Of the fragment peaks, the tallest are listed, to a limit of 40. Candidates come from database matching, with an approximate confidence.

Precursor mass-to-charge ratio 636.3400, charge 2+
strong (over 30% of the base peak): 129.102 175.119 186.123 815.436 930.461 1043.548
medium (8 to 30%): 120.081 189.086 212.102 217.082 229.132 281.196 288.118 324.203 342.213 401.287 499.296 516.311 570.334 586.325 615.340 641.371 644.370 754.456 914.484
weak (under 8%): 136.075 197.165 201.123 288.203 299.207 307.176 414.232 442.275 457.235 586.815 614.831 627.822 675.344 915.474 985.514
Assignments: 175.119 y1 +R, 288.203 y2 +I, 401.287 y3 +L, 516.311 y4 +D, 644.370 y5 +Q, 815.436 y7 +GN, 930.461 y8 +D, 1043.548 y9 +L, 586.325 y10^2 +K, 229.132 b2 +[Carbamyl]-GK, 342.213 b3 +L, 457.235 b4 +D, 212.102 b2-17, 324.203 b3-18, 627.822 precursor-17^2, 414.232 int KLDG
Likeliest peptide: [Carbamyl]-GKLDGNQDLIR, confident
Mods: carbamylation on the N-terminus
Theoretical neutral mass: 1270.6630 Da
Explained intensity: 43%
Bonds covered: 9 of 10
Protein's organism: Homo sapiens

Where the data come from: Sample organism: Homo sapiens. Experimental condition: material: cultured cells; fraction: HILIC fraction 11. Proteins were cut into peptides with trypsin. Note that fragmentation was by HCD.